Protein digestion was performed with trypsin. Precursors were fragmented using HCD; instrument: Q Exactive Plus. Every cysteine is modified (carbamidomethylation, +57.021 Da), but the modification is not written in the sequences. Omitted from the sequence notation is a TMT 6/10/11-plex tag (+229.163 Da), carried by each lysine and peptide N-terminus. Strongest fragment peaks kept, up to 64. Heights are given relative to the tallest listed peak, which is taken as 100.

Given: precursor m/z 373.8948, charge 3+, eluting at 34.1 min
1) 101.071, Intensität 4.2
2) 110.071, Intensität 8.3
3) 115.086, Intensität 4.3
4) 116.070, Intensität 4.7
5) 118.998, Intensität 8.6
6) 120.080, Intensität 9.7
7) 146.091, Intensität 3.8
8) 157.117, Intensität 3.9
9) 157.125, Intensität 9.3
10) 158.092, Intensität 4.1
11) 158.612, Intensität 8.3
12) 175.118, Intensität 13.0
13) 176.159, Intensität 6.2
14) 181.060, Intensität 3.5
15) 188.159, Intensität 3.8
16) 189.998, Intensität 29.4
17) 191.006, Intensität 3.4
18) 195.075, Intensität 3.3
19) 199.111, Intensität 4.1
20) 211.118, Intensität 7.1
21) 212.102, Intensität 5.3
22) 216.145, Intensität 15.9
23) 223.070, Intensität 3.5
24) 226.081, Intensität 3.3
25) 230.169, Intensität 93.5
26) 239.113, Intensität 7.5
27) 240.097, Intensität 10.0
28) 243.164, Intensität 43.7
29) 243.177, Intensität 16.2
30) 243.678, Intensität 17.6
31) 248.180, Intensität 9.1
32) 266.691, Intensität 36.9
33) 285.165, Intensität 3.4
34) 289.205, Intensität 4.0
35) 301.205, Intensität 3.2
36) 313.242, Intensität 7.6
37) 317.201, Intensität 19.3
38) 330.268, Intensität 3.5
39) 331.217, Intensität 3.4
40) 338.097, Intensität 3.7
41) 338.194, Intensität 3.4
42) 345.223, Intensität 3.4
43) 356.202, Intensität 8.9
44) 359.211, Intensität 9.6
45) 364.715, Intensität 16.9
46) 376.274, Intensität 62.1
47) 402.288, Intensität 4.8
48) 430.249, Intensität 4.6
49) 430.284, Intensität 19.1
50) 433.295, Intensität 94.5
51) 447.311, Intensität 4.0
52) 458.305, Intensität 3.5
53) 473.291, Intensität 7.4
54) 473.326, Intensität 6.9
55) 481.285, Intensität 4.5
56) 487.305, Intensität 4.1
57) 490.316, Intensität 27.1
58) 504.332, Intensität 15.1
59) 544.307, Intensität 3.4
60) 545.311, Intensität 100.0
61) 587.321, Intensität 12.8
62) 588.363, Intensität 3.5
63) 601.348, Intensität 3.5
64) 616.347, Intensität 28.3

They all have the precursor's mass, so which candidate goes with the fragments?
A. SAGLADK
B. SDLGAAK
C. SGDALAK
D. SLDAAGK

(D)

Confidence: firm, 99%
Ion assignments:
* 376.274 = y1 +K
* 433.295 = y2 +G
* 504.332 = y3 +A
* 317.201 = b1 +S
* 430.284 = b2 +L
* 545.311 = b3 +D
* 616.347 = b4 +A
* 487.305 = y3-NH3
* 289.205 = a1
* 402.288 = a2
* 230.169 = cleaved tag